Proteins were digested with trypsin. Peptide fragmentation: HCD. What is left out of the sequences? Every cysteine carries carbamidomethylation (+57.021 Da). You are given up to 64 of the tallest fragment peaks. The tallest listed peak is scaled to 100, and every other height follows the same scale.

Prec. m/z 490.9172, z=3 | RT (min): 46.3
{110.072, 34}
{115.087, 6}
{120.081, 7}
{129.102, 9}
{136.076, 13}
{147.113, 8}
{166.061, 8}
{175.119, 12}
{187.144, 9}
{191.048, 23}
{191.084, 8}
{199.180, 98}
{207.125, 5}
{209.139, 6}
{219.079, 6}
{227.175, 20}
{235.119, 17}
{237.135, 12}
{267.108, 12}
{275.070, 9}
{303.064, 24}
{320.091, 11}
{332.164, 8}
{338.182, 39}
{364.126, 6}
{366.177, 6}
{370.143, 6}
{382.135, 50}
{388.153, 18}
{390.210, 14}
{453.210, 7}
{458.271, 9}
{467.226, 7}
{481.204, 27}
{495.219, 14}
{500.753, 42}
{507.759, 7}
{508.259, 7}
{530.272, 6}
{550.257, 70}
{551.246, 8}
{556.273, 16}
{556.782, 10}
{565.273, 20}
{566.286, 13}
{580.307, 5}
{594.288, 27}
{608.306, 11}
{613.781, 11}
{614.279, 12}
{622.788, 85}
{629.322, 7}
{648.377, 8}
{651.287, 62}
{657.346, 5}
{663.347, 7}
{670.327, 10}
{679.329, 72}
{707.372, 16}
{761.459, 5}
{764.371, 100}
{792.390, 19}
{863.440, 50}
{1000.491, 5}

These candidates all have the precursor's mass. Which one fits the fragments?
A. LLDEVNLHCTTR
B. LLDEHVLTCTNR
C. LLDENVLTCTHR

The answer is B. Compare the matched b and y ions: 7 for A, 13 for B and 7 for C.

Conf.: almost certain
Explained peaks: 110.072 imm. H; 175.119 y1; 199.180 a2; 209.139 HV-CO internal; 227.175 b2; 237.135 HV internal; 267.108 y4-NH3²⁺; 364.126 DEH-H2O internal; 366.177 EHV internal; 382.135 DEH internal; 390.210 y3; 481.204 DEHV internal; 495.219 LDEH internal; 500.753 y8²⁺; 556.273 y9-H2O²⁺; 565.273 y9²⁺; 580.307 a5; 608.306 b5; 613.781 y10-H2O²⁺; 614.279 y10-NH3²⁺; 622.788 y10²⁺; 651.287 y5; 670.327 y11-H2O²⁺; 679.329 y11²⁺; 707.372 b6; 764.371 y6; 863.440 y7; 1000.491 y8